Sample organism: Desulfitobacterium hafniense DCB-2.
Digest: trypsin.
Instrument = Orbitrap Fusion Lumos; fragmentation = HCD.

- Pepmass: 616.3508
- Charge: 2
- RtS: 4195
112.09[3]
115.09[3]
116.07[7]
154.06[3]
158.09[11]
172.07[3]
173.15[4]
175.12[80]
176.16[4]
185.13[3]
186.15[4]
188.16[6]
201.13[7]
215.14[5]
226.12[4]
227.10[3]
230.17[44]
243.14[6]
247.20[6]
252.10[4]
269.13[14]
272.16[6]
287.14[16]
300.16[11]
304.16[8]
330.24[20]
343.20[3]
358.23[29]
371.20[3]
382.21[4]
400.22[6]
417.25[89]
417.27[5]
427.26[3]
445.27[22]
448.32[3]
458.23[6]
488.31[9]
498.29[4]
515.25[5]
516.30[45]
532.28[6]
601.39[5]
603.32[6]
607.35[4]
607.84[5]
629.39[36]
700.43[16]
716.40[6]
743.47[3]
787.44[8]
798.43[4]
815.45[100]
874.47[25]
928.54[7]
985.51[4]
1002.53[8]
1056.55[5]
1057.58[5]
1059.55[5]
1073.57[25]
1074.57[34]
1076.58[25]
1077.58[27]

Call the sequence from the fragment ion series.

The precursor ion at m/z 616.3508 carries charge 2+, so its neutral mass is 1230.687 Da.

Starting from water plus a proton (19.018), the y series reads from the C-terminus:
y1 175.12: +156.10 = R
y2 304.16: +129.04 = E
y3 417.25: +113.09 = L/I
y4 532.28: +115.03 = D
y5 603.32: +71.04 = A
y6 716.40: +113.08 = L/I
y7 787.44: +71.04 = A
y8 874.47: +87.03 = S
Spacing between the final y ion and MH+: 357.22 = Q with the terminal +229.16

We read the b series from the N-terminus, starting from a proton (1.007):
b1 358.23: +357.22 = Q with the terminal +229.16
b2 445.27: +87.04 = S
b3 516.30: +71.03 = A
b4 629.39: +113.09 = L/I
b5 700.43: +71.04 = A
b6 815.45: +115.02 = D
b7 928.54: +113.09 = L/I
b8 1057.58: +129.04 = E
Interval from the last b ion to the full peptide (MH+ less H2O): 156.10 = R

It matches (+229.16)-QSALADIER, which is 1230.677 Da by calculation. The masses do not tell L from I, so that choice is not read from the ladders.

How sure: 0.99
Assignments:
- 175.12: y1
- 304.16: y2
- 417.25: y3
- 532.28: y4
- 603.32: y5
- 716.40: y6
- 787.44: y7
- 874.47: y8
- 358.23: b1
- 445.27: b2
- 516.30: b3
- 629.39: b4
- 700.43: b5
- 815.45: b6
- 928.54: b7
- 1057.58: b8
- 158.09: y1-NH3
- 287.14: y2-NH3
- 400.22: y3-NH3
- 515.25: y4-NH3
- 427.26: b2-H2O
- 498.29: b3-H2O
- 798.43: b6-NH3
- 330.24: a1
- 417.27: a2
- 488.31: a3
- 601.39: a4
- 607.35: prec-H2O++
- 607.84: prec-NH3++
- 185.13: AL internal
- 215.14: IE-CO internal
- 243.14: IE internal
- 272.16: SAL internal
- 300.16: LAD internal
- 343.20: SALA internal
- 371.20: ALAD internal
- 112.09: imm(R-NH3)
- 230.17: intact tag